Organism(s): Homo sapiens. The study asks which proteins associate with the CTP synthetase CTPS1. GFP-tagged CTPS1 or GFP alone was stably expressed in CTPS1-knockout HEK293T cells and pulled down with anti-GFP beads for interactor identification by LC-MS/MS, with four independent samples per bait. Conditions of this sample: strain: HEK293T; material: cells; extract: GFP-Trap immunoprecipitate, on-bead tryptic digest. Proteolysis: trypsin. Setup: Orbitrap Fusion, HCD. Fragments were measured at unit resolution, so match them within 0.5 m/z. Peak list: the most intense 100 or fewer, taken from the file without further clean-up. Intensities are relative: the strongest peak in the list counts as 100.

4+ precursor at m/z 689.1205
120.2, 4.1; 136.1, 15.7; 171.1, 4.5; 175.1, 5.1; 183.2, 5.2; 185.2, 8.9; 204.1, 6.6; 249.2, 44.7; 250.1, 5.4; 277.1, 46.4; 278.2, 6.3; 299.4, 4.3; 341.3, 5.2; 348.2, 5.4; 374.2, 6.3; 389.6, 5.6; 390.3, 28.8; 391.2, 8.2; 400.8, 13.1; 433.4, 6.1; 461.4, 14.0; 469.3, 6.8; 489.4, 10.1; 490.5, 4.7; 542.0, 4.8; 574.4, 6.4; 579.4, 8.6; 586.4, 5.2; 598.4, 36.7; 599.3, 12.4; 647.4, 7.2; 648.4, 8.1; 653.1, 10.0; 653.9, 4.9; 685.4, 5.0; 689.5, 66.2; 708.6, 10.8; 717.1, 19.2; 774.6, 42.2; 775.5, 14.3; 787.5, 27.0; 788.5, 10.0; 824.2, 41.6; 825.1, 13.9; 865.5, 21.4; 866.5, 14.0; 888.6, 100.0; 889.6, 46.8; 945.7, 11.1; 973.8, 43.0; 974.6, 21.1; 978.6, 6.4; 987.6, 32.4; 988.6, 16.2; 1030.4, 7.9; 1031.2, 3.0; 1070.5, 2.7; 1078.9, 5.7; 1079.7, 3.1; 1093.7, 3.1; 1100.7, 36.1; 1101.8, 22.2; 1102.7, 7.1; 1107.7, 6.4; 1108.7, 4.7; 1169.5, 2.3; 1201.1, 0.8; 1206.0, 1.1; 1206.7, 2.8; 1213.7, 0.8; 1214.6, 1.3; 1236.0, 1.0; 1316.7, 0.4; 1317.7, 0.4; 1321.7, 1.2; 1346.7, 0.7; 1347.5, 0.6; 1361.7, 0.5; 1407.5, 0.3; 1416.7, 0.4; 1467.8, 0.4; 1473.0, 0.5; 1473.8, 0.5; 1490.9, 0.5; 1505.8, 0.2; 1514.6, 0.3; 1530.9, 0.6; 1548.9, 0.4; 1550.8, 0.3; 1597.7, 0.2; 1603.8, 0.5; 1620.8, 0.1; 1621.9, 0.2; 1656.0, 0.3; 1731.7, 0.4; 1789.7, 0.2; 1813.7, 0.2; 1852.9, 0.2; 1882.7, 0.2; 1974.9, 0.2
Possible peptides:
#1 RLAQEPLGLEVDQFLEDVRLQER: 99%
Formula: C120H197N35O39
Calculated mass: 2752.4508 Da
Matched intensity: 42%
Cleavages seen: 14 of 22
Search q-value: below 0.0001
Protein: Ribosome biogenesis protein NOP53 (NOP53, Q9NZM5)
Observed mass: 2752.453 Da
Residues the ladder does not order: R1-L2, Q13-F14, L15-D17, V18-E22
Labelled peaks: 888.6 -> y14++, 973.8 -> y16++, 774.6 -> y12++, 824.2 -> y13++, 598.4 -> b5, 865.5 -> b8, 717.1 -> y11++, 136.1 -> b2++, 866.5 -> b8 isotope, 400.8 -> y6++, 599.3 -> b5 isotope, 653.1 -> y10++ or b12-NH3++, 579.4 -> y9++, 1030.4 -> y17++, 469.3 -> b4, 1107.7 -> b10, 978.6 -> b9, 433.4 -> b8++, 1078.9 -> y18++, 348.2 -> b6++, 341.3 -> b3, 175.1 -> y1, 1108.7 -> b10 isotope, 171.1 -> b3++, 120.2 -> F immonium, 1206.7 -> b11, 1321.7 -> b12